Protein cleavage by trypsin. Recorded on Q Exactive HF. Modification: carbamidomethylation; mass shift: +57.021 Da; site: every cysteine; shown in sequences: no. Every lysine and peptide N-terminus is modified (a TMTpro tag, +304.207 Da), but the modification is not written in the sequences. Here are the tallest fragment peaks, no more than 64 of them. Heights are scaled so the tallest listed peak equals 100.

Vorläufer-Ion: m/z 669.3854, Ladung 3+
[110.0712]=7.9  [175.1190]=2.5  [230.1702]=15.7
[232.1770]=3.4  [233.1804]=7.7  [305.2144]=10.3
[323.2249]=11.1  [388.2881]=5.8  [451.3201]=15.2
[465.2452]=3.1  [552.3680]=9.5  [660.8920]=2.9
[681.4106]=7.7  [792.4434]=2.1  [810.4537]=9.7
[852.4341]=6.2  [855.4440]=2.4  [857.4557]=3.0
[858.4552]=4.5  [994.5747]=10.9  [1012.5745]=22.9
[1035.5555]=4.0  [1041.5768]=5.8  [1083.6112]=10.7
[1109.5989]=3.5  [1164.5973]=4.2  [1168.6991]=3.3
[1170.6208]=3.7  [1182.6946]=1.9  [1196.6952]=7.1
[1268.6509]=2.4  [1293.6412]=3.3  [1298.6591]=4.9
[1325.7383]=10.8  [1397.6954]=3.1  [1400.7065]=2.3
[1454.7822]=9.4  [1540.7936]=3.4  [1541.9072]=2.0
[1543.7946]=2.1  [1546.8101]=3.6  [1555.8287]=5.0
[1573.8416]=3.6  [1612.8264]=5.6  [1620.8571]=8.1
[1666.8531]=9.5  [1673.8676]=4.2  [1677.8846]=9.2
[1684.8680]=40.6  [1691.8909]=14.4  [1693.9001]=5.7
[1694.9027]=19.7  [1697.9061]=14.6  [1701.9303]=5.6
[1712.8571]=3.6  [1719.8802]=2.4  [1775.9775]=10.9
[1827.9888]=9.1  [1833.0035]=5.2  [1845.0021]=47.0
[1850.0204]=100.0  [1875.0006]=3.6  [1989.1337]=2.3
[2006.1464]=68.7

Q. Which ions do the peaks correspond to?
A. 451.3201 (y1), 552.3680 (y2), 681.4106 (y3), 810.4537 (y4), 994.5747 (y6), 1109.5989 (y7), 1541.9072 (y8), 465.2452 (b1), 1012.5745 (b3), 1083.6112 (b4), 1196.6952 (b5), 1325.7383 (b6), 1454.7822 (b7), 1555.8287 (b8), 792.4434 (y4-H2O), 1168.6991 (a5), 2006.1464 (precursor), 305.2144 (cleaved tag)

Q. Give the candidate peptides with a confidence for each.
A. CKDALEETK
Probability: 99%

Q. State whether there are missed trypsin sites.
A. Missed cleavages: 1; C-terminal to K2.

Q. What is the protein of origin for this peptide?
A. Dedicator of cytokinesis 10 (Dock10, A0ABK0KZN9), residues 1055 to 1063.

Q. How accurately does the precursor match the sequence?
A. Error in ppm: +0.4 (calculated m/z 669.3851).